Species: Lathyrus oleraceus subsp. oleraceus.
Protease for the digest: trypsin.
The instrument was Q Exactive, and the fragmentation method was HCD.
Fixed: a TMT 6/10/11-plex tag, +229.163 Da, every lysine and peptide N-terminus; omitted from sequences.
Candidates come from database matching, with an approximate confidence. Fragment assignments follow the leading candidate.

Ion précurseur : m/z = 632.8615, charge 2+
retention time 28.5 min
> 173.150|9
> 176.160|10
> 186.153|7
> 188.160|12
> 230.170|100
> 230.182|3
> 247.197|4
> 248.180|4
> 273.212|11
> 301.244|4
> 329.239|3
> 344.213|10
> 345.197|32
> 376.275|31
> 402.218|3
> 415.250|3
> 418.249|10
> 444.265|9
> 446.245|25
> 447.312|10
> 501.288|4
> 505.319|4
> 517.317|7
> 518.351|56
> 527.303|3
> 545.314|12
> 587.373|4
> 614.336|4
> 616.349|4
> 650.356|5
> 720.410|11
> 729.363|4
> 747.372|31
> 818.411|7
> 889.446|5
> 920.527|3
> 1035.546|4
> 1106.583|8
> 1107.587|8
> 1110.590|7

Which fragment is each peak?
376.28 y1, 447.31 y2, 518.35 y3, 720.41 y5, 920.53 y7, 345.20 b1, 446.25 b2, 545.31 b3, 747.37 b5, 818.41 b6, 889.45 b7, 616.35 y4-17, 527.30 b3-18, 614.34 b4-18, 729.36 b5-18, 418.25 a2, 517.32 a3, 230.17 intact tag

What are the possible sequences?
DTVSN[+0.9840]AAK [0.99]

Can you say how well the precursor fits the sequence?
Calculated m/z 632.8611 implies an error of +0.6 ppm.

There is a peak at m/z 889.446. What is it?
Ion b7 is the peak at m/z 889.446: the first 7 residues (DTVSNAA), charge 1+.

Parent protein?
Seed biotin-containing protein SBP65 (KIW84_057599, A0A9D4X1H4, Pisum sativum), residues 271 to 278.